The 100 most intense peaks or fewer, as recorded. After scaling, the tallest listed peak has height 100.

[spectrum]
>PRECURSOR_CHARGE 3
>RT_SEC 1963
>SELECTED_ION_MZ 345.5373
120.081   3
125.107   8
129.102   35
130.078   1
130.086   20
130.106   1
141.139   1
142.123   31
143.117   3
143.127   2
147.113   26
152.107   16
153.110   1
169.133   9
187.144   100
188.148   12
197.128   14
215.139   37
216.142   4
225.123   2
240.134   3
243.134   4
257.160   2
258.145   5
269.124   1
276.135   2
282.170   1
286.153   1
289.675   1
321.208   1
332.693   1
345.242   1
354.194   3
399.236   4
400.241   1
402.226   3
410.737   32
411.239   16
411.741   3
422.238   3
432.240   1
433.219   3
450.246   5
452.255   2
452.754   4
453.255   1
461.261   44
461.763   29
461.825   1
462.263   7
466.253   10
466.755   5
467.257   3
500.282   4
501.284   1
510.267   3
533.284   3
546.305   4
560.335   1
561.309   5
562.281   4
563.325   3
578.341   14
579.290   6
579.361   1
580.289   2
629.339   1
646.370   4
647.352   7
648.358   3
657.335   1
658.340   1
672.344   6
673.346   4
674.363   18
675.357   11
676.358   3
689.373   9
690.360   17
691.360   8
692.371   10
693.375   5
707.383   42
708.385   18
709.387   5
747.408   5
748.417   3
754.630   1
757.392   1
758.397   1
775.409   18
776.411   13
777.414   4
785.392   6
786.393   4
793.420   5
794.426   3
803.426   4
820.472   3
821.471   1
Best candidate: LTLERFQK 99%
Modified residues: none | Theoretical neutral mass: 1033.5920 Da | Intensity explained: 66% | Bonds covered: 6 of 7 | Taxon: Homo sapiens | Neutral mass: 1033.590 Da | Order not fixed by the main ion series: F6-Q7
Annotated peaks:
| m/z | ion |
|---|---|
| 147.113 | y1 |
| 422.238 | y3 |
| 578.341 | y4 |
| 289.675 | y4 2+ |
| 707.383 | y5 |
| 354.194 | y5 2+ |
| 820.472 | y6 |
| 410.737 | y6 2+ |
| 461.261 | y7 2+ |
| 215.139 | b2 |
| 129.102 | y1-H2O |
| 130.086 | y1-NH3 |
| 257.160 | y2-H2O |
| 258.145 | y2-NH3 |
| 561.309 | y4-NH3 |
| 689.373 | y5-H2O |
| 690.360 | y5-NH3 |
| 402.226 | y6-NH3 2+ |
| 452.255 | y7-H2O 2+ |
| 197.128 | b2-H2O |
| 187.144 | a2 |
| 225.123 | int(LE-H2O) |
| 243.134 | int(LE) |
| 276.135 | int(FQ) |
| 286.153 | int(ER) |
| 399.236 | int(LER) |
| 433.219 | int(ERF) |
| 500.282 | int(TLER) |
| 546.305 | int(LERF) |
| 120.081 | imm. F |
| 130.106 | y1-H2O iso1 |
| 188.148 | a2 iso1 |
| 216.142 | b2 iso1 |
| 400.241 | int(LER) iso1 |
| 411.239 | y6 2+ iso1 |
| 411.741 | y6 2+ iso2 |
| 461.763 | y7 2+ iso1 |
| 462.263 | y7 2+ iso2 |
| 501.284 | int(TLER) iso1 |
| 691.360 | y5-NH3 iso1 |
| 708.385 | y5 iso1 |
| 709.387 | y5 iso2 |
| 821.471 | y6 iso1 |

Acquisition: Sampled organism(s): Homo sapiens. Protein cleavage by trypsin. Acquired with HCD fragmentation.